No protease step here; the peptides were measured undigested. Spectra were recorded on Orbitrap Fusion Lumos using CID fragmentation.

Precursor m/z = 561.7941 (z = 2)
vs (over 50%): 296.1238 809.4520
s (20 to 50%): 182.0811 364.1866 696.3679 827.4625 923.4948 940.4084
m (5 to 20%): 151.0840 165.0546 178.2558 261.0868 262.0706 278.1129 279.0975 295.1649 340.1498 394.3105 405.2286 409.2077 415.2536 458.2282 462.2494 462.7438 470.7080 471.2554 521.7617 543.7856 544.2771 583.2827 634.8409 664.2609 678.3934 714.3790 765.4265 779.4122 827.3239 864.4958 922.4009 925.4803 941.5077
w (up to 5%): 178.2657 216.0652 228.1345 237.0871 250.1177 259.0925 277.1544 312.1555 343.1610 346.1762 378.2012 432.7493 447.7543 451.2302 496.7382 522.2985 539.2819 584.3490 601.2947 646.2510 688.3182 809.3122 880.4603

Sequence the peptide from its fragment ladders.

For the precursor at m/z 561.7941 in charge state 2+, the neutral mass is 1121.574 Da.

y ladder, read from the C-terminal end, beginning with water plus a proton (19.018):
y1 182.0811: +163.0633 = Y
y2 296.1238: +114.0427 = N
y3 409.2077: +113.0839 = L/I
y5 678.3934: +269.1857 = a gap that fits L/I + R (order open)
y6 765.4265: +87.0331 = S
y7 864.4958: +99.0693 = V
Step from the final y ion to the whole peptide (MH+): 258.09 = maybe E + E

b series read N-terminus first; origin at a proton (1.007):
b2 259.0925: +258.0852 = maybe E + E
b? 601.2947: +342.2022 = a stretch that the mass alone does not identify
b? 714.3790: +113.0843 = L/I
b? 827.4625: +113.0835 = L/I
b? 941.5077: +114.0452 = N
The whole peptide (MH+ - H2O) lies 163.06 above the last b ion, matching Y

Across the two ladders, b 601.2947 to the complement of y 678.3934: 156.10 = R

These singly charged ions give only part of the sequence: (258.0852 Da)VSRLLNY. L stands for leucine or isoleucine, which have the same mass.

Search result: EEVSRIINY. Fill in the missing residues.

258.0852 = EE (calculated 258.085)
Peptide mass: 1121.572 Da (calculated).

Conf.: 99%
Fragment annotation:
| m/z | ion |
|---|---|
| 182.0811 | y1 |
| 228.1345 | internal IN |
| 259.0925 | b2 |
| 278.1129 | y2-H2O |
| 279.0975 | y2-NH3 |
| 296.1238 | y2 |
| 340.1498 | b3-H2O |
| 405.2286 | b7-H2O^2 |
| 409.2077 | y3 |
| 432.7493 | y7^2 |
| 462.2494 | b8-H2O^2 |
| 462.7438 | b8-NH3^2 |
| 471.2554 | b8^2 |
| 583.2827 | b5-H2O |
| 601.2947 | b5 |
| 678.3934 | y5 |
| 696.3679 | b6-H2O |
| 714.3790 | b6 |
| 765.4265 | y6 |
| 809.4520 | b7-H2O |
| 827.4625 | b7 |
| 864.4958 | y7 |
| 923.4948 | b8-H2O |
| 941.5077 | b8 |